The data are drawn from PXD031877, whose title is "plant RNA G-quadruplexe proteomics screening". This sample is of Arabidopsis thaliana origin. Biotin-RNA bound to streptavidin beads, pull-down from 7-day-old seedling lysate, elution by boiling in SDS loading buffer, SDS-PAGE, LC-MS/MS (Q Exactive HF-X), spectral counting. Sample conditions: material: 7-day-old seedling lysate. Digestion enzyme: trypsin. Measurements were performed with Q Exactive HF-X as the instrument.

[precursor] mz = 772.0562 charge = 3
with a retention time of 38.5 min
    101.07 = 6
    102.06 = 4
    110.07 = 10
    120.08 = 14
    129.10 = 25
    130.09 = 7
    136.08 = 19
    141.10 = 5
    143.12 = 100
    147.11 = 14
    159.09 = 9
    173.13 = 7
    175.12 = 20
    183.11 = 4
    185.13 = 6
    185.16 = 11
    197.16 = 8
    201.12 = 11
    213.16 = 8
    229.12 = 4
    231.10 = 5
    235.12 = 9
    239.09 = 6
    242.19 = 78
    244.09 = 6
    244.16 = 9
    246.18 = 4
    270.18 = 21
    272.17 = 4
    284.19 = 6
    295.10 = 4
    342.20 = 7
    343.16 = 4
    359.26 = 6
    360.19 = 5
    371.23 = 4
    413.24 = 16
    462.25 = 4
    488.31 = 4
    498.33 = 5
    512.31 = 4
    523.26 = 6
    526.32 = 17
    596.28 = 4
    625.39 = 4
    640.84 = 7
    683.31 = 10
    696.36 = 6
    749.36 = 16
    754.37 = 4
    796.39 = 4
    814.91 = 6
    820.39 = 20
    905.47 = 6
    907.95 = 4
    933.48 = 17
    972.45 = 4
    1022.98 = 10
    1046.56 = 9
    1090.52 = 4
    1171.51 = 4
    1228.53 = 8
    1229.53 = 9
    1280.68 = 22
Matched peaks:
175.12: y1 +R
523.26: y4 +QGY
749.36: y6 +PE
820.39: y7 +A
933.48: y8 +I
1046.56: y9 +L
1280.68: y11 +PH
640.84: y11++
814.91: y14++ +GYQ
907.95: y16++ +AD
972.45: y17++ +E
1022.98: y18++ +T
270.18: b2 +(+57.02)-LV
371.23: b3 +T
696.36: y12-NH3++
143.12: a1
242.19: a2
173.13: int VT-CO
183.11: int VT-H2O
185.13: int IA
201.12: int VT
231.10: int TE
235.12: int PH
244.09: int ADG
101.07: imm. Q
102.06: imm. E
110.07: imm. H
136.08: imm. Y
Proposed peptide: (+57.02)-LVTEADGYQPHLIAPEQGYR
Match probability: 0.70
Competing matches: none found
Precursor neutral mass: 2313.147 Da